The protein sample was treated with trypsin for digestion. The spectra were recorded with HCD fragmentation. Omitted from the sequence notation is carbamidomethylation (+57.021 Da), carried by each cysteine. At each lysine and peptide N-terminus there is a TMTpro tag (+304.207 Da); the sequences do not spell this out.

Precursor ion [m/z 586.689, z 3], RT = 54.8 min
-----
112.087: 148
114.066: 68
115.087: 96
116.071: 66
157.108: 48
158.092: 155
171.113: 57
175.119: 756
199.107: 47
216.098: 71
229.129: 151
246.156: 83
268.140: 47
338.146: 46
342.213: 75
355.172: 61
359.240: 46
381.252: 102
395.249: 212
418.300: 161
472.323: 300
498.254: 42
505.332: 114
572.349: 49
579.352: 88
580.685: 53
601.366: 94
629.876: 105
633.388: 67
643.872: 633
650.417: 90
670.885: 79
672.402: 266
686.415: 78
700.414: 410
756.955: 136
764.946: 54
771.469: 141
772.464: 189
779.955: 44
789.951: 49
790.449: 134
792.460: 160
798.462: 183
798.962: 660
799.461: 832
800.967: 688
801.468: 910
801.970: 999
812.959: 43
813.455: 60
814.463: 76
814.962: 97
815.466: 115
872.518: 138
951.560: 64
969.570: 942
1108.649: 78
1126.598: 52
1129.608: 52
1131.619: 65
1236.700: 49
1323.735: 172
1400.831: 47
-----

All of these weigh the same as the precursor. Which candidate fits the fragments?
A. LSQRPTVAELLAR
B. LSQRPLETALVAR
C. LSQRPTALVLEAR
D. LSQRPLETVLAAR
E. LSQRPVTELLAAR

Select A (LSQRPTVAELLAR).

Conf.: near certain
Matched peaks: {"112.087": "imm. R-NH3", "157.108": "y1-H2O", "158.092": "y1-NH3", "171.113": "internal-VA", "175.119": "y1", "199.107": "internal-PT", "216.098": "internal-SQ", "229.129": "y2-NH3", "246.156": "y2", "342.213": "y3-NH3", "359.240": "y3", "395.249": "b4^2", "418.300": "b1", "472.323": "y4", "498.254": "internal-PTVAE", "505.332": "b2", "579.352": "b8^2", "580.685": "parent-H2O^3", "601.366": "y5", "633.388": "b3", "643.872": "b9^2", "670.885": "y12^2", "672.402": "y6", "700.414": "b10^2", "756.955": "b11^2", "771.469": "y7", "772.464": "b4-NH3", "872.518": "y8", "951.560": "y9-H2O", "969.570": "y9", "1108.649": "y10-NH3", "1236.700": "y11-NH3", "1323.735": "y12-NH3"}